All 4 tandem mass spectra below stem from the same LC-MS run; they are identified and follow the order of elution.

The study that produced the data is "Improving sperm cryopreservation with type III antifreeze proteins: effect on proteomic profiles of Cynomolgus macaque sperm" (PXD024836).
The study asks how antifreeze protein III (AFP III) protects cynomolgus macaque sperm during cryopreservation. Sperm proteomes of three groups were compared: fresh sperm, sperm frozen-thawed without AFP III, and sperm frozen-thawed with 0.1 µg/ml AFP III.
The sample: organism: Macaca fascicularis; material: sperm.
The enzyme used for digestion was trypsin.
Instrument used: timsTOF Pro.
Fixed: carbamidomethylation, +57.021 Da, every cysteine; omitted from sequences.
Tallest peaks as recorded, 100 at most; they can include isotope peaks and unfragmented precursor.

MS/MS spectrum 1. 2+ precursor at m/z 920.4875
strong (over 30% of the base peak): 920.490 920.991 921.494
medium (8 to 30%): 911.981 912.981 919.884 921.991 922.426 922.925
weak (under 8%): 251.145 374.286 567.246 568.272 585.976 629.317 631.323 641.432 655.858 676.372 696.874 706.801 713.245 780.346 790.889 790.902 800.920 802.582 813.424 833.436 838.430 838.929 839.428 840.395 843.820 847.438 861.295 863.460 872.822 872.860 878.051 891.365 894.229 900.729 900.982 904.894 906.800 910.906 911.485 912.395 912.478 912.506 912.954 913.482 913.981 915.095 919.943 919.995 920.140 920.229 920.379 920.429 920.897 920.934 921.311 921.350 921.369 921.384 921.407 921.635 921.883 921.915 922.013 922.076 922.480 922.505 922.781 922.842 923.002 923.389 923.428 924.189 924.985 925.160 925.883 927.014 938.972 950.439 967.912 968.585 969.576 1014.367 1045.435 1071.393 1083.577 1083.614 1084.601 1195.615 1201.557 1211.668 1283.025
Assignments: y9 at 968.585, y10 at 1083.614, y11 at 1211.668, y12++ at 655.858, b6 at 629.317, b15++ at 790.902, b16++ at 847.438, b9-NH3 at 912.395, b16-H2O++ at 838.430, precursor-H2O++ at 911.485, precursor-NH3++ at 911.981, precursor++ at 920.490, b16-H2O++ 13C at 838.929, b16-H2O++ 13C2 at 839.428, precursor-NH3++ 13C at 912.478, precursor-NH3++ 13C2 at 912.981, precursor-NH3++ 13C3 at 913.482, precursor++ 13C at 920.991
Match: QLSSNVQDGDRPLGILK
P(correct): 0.99
Calculated mass: 1838.9850 Da
Matched intensity: 47%
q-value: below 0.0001
Observed mass: 1838.960 Da

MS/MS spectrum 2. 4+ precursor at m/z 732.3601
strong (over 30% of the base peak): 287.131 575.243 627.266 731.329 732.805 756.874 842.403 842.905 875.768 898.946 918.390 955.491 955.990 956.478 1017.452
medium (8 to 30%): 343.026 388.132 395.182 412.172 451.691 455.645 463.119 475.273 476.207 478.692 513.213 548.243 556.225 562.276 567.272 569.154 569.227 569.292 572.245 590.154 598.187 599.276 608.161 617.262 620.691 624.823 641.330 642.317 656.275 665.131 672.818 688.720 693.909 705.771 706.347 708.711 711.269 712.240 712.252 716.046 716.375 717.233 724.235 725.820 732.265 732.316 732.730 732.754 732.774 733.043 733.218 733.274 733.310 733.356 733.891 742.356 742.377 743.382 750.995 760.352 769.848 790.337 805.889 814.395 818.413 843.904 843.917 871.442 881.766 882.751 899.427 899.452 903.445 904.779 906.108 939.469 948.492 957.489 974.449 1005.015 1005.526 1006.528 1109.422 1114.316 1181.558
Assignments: y5 at 641.330, y6 at 742.377, y10++ at 642.317, y11++ at 706.347, y12++ at 756.874, y14++ at 842.403, y15++ at 898.946, y16++ at 955.491, y17++ at 1005.015, b3 at 287.131, b6 at 627.266, b7 at 790.337, b8 at 918.390, b9 at 1017.452, a6 at 599.276, internal PENYQV at 731.329, y14++ 13C at 842.905, y15++ 13C at 899.452, y16++ 13C at 955.990, y17++ 13C at 1005.526
Match: SQAPENYQVLLGNTQLYHQTQHTQK
P(correct): 0.99
Calculated mass: 2925.4369 Da
Matched intensity: 34%
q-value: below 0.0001
Observed mass: 2925.411 Da

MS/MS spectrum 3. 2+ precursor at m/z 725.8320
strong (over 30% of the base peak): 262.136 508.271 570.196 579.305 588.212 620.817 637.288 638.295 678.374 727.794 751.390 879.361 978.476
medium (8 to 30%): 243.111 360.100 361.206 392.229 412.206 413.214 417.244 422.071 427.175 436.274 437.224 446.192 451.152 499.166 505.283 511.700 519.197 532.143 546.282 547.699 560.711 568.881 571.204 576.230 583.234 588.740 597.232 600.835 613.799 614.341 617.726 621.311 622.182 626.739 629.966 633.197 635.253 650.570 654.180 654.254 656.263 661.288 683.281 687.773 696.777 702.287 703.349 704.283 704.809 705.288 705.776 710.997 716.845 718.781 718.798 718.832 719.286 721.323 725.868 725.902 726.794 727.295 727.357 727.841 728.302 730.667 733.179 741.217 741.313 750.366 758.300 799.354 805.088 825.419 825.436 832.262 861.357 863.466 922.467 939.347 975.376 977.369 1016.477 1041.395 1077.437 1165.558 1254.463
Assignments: y5 at 637.288, y6 at 750.366, y7 at 863.466, y8 at 978.476, y9++ at 546.282, b3 at 360.100, b5 at 588.212, b5-H2O at 570.196, b6-H2O at 683.281, precursor-H2O++ at 716.845, b5-H2O 13C at 571.204, y5 13C at 638.295
Match: EDDIDLLGEEFR
P(correct): 0.90
Calculated mass: 1449.6624 Da
Matched intensity: 20%
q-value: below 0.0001
Observed mass: 1449.649 Da

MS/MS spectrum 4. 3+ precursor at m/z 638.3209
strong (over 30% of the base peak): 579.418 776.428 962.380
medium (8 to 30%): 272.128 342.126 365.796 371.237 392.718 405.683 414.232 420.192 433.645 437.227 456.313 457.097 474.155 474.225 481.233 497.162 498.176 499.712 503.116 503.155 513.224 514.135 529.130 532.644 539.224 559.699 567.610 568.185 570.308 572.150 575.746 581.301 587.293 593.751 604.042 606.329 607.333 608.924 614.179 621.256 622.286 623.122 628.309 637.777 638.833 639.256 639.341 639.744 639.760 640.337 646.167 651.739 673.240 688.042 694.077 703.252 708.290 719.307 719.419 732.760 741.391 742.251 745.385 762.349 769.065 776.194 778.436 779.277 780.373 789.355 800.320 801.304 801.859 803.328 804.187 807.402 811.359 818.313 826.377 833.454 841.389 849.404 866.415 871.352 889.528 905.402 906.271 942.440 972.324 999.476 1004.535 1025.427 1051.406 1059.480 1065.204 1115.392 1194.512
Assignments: y5 at 606.329, y6 at 719.419, y7 at 776.428, y8 at 889.528, y9 at 1004.535, b5 at 622.286, y2-NH3 at 272.128
Match: HLQENWTDIGLGIFNR
P(correct): 0.90
Calculated mass: 1911.9591 Da
Matched intensity: 11%
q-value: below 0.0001
Observed mass: 1911.941 Da